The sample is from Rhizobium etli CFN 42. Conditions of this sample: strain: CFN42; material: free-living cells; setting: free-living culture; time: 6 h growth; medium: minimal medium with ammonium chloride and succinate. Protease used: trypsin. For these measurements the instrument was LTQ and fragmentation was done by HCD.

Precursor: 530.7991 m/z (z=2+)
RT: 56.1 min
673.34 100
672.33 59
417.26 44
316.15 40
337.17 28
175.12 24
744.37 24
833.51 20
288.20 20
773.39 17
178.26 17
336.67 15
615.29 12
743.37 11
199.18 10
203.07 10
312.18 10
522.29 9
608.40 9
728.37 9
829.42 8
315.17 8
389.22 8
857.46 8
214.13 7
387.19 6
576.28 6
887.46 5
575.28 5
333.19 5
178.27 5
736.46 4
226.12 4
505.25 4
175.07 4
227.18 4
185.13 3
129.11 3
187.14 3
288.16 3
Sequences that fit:
1. RINYPEIR - very likely, 90%
Modified residues: none | Formula: C47H77N15O13 | Precursor error: +1.1 ppm | Matched intensity: 13% | Backbone bonds with an ion: 2 of 7 | Protein match: DNA polymerase I (polA, Q2KDW0) | Observed mass: 1059.584 Da
Assignments:
y(1): 175.12
y(2): 288.20
parent-17^2: 522.29
b(6): 773.39
y(7)-17: 887.46
Probable second peptide in the scan: SDLAPADVDR (2+, m/z 529.76): b(2) 203.07, b(3) 316.15, b(4) 387.19, y(3) 389.22, y(5) 575.28, y(6) 672.33, y(7) 743.37